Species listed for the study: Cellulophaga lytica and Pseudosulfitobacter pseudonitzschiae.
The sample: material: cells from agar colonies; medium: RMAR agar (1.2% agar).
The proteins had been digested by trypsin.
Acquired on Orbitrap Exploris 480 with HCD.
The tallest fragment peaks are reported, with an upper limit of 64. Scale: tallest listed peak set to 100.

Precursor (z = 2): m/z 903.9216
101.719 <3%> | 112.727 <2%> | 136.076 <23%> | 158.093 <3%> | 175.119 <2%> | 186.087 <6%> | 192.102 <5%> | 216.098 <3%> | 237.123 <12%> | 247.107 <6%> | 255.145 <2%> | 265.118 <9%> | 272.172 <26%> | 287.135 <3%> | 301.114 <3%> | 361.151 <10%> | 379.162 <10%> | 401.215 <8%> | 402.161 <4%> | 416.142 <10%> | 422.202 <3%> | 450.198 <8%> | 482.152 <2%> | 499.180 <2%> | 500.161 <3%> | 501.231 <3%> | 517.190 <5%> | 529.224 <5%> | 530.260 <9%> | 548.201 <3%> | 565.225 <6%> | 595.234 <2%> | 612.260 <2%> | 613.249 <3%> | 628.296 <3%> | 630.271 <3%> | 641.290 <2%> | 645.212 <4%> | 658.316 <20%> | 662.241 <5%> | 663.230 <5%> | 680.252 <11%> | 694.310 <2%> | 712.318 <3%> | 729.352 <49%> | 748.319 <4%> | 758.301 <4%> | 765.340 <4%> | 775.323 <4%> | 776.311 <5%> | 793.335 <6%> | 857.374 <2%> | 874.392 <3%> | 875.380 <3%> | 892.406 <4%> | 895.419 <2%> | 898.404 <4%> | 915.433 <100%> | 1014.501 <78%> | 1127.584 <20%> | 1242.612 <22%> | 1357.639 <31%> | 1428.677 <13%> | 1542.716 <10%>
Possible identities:
* YTNADDIVWAQEEPR [firm, 99%]
Elemental formula: C79H115N21O28
Precursor error: +3.7 ppm
Explained intensity: 90%
Bonds covered: 13 of 14
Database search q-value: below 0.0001
Source protein: oxoglutarate dehydrogenase (succinyl-transferring) (Celly_1820, F0RC09)
Protein positions: 849-863
Measured neutral mass: 1805.829 Da
Order not fixed by the main ion series: Y1-T2
Peak assignments:
136.076 imm. Y
158.093 y1-NH3
175.119 y1
186.087 int NA
216.098 int TN
237.123 a2
247.107 b2-H2O
255.145 y2-NH3
265.118 b2
272.172 y2
287.135 int TNA
301.114 int NAD
361.151 b3-H2O
379.162 b3
401.215 y3
402.161 int TNAD
416.142 int NADD
422.202 a4
450.198 b4
530.260 y4
548.201 b5-NH3
565.225 b5
641.290 y5-NH3
658.316 y5
662.241 b6-H2O
663.230 b6-NH3
680.252 b6
729.352 y6
765.340 a7
775.323 b7-H2O
776.311 b7-NH3
793.335 b7
874.392 b8-H2O
875.380 b8-NH3
892.406 b8
898.404 y7-NH3
915.433 y7
1014.501 y8
1127.584 y9
1242.612 y10
1357.639 y11
1428.677 y12
1542.716 y13